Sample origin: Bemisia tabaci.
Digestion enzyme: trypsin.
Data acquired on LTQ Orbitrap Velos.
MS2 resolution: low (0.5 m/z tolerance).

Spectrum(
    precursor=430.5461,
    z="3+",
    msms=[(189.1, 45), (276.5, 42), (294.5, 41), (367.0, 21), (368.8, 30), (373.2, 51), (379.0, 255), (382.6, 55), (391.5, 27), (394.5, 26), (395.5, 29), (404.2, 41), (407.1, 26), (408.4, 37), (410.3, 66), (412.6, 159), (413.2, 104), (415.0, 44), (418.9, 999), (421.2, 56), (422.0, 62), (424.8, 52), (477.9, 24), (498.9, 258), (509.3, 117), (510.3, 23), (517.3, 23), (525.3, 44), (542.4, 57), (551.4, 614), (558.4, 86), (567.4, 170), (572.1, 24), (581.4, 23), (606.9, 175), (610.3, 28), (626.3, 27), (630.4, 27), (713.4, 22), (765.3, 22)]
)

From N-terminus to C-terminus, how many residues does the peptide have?
It has 11 residues.

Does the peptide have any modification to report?
No, none to report.

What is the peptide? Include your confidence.
#1 STFKDTTTNFK | 90%

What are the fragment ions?
408.4 -> y3; 509.3 -> y4; 610.3 -> y5; 477.9 -> y8^2+; 551.4 -> y9^2+; 189.1 -> b2; 498.9 -> b9^2+; 510.3 -> y4 iso1

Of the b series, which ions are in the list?
b2 and b9.